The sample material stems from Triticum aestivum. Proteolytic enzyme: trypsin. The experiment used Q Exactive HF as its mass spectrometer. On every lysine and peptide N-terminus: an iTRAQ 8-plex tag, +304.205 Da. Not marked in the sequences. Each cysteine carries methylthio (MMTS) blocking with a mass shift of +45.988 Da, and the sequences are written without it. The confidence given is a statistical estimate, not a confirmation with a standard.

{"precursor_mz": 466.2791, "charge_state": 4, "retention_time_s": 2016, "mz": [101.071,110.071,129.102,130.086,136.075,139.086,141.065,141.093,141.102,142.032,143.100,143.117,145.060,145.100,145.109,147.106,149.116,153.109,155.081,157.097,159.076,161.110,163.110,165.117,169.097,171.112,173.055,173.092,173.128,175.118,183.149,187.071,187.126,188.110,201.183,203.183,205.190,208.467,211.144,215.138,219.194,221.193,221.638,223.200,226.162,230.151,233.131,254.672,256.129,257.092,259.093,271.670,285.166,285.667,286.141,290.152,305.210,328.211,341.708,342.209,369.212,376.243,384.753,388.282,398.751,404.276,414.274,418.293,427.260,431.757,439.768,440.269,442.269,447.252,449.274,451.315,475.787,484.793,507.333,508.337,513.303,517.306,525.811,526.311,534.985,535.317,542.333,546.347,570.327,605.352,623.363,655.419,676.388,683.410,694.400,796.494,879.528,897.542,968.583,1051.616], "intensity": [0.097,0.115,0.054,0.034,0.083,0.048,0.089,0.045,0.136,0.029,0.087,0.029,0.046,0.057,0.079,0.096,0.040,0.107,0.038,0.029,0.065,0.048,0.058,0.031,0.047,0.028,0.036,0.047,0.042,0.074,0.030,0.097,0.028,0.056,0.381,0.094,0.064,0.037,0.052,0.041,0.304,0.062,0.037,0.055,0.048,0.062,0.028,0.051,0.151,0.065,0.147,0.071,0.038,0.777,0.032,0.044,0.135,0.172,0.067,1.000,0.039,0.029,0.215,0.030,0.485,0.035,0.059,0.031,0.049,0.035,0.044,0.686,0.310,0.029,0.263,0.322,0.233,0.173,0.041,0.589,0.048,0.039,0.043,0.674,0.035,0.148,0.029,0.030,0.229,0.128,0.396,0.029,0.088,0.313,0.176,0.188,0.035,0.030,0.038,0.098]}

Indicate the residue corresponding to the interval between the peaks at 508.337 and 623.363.
The separation is 115.026, consistent with aspartate (D) at residue mass 115.027.

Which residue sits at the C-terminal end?
Residue: lysine (K).

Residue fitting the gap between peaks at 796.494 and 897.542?
The spacing of 101.048 matches threonine (T), whose residue mass is 101.048.

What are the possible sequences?
HQLITATVADGK
Chance of being right: 99%

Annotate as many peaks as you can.
451.315 [y1]; 226.162 [y1^2]; 508.337 [y2]; 254.672 [y2^2]; 623.363 [y3]; 694.400 [y4]; 442.269 [b1]; 221.638 [b1^2]; 570.327 [b2]; 285.667 [b2^2]; 683.410 [b3]; 342.209 [b3^2]; 796.494 [b4]; 398.751 [b4^2]; 897.542 [b5]; 449.274 [b5^2]; 968.583 [b6]; 484.793 [b6^2]; 535.317 [b7^2]; 605.352 [y3-H2O]; 676.388 [y4-H2O]; 879.528 [b5-H2O]; 440.269 [b5-H2O^2]; 475.787 [b6-H2O^2]; 1051.616 [b7-H2O]; 526.311 [b7-H2O^2]; 414.274 [a1]; 542.333 [a2]; 655.419 [a3]; 143.117 [int(VA-CO)]; 145.060 [int(DG-CO)]; 155.081 [int(TA-H2O)]; 159.076 [int(AD-CO)]; 171.112 [int(VA)]; 173.055 [int(DG)]; 173.092 [int(TA)]; 187.071 [int(AD)]; 215.138 [int(IT)]; 286.141 [int(VAD)]; 101.071 [imm(Q)]; 110.071 [imm(H)]; 305.210 [tag ion]